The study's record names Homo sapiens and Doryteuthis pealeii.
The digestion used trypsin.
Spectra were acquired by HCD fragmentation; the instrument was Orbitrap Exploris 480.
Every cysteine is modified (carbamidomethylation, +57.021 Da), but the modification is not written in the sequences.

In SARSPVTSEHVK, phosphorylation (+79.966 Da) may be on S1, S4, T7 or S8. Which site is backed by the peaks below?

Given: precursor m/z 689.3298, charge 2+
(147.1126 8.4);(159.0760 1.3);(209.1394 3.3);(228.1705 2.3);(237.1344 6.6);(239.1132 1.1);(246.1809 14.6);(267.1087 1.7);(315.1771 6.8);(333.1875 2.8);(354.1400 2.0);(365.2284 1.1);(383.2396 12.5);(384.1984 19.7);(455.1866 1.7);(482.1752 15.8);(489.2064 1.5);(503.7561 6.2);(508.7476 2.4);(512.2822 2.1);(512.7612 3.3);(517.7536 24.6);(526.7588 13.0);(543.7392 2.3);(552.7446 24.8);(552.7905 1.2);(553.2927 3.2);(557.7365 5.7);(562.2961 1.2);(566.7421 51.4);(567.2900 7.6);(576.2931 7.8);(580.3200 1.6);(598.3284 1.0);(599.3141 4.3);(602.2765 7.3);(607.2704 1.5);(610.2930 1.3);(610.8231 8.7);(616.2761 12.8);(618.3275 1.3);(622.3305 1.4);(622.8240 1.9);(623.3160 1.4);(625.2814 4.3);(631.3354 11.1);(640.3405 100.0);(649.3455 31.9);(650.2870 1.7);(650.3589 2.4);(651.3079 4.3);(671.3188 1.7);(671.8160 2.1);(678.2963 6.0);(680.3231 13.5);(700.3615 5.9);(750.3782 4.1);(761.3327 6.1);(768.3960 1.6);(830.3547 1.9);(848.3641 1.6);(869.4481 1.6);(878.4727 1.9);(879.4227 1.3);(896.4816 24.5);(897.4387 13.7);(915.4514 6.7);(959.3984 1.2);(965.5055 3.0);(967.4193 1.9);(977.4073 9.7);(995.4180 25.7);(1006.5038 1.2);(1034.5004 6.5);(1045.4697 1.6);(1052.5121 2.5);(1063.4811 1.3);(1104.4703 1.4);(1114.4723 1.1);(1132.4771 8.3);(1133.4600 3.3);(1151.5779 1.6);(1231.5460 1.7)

Answer: S4 (SARS[Phospho]PVTSEHVK). Take b2 at 159.0760, b3 at 315.1771 and y10++ at 610.2930: this evidence fits S4 and not S1. Supporting ion data: b4 at 482.1752, b6 at 678.2963 and y8 at 896.4816. Fit: S4, not T7. Modification at S4 explains b4 at 482.1752, b6 at 678.2963 and y8 at 896.4816; modification at S8 does not.

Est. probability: 0.99
Assigned peaks: {"precursor-H3PO4++": 640.3405, "b10++": 566.7421, "b9": 995.4180, "b10-H3PO4++": 517.7536, "y8": 896.4816, "b4-H3PO4": 384.1984, "b4": 482.1752, "y2": 246.1809, "b9-H3PO4": 897.4387, "precursor-H2O++": 680.3231, "b11++": 616.2761, "y3": 383.2396, "b9-H2O": 977.4073, "y1": 147.1126, "b10": 1132.4771, "b11-H3PO4++": 567.2900, "b3": 315.1771, "internal HV": 237.1344, "b10-H3PO4": 1034.5004, "b7-H2O": 761.3327, "b6": 678.2963, "y6": 700.3615, "b10-H2O++": 557.7365, "internal PVTSEH": 651.3079, "y5": 599.3141, "internal HV-CO": 209.1394, "y9-H3PO4": 965.5055, "y2-H2O": 228.1705, "y4": 512.2822, "internal SEH": 354.1400, "a9": 967.4193, "y8-H2O": 878.4727, "b11": 1231.5460, "internal EH": 267.1087, "internal TSEH": 455.1866, "b8-H3PO4": 768.3960, "y9-H2O": 1045.4697, "b8-H2O": 848.3641, "b6-H3PO4": 580.3200, "b11-H2O++": 607.2704, "b9-H2O++": 489.2064, "b2": 159.0760, "y10++": 610.2930, "y9": 1063.4811, "y3-H2O": 365.2284, "b10-H2O": 1114.4723, "internal EH-CO": 239.1132}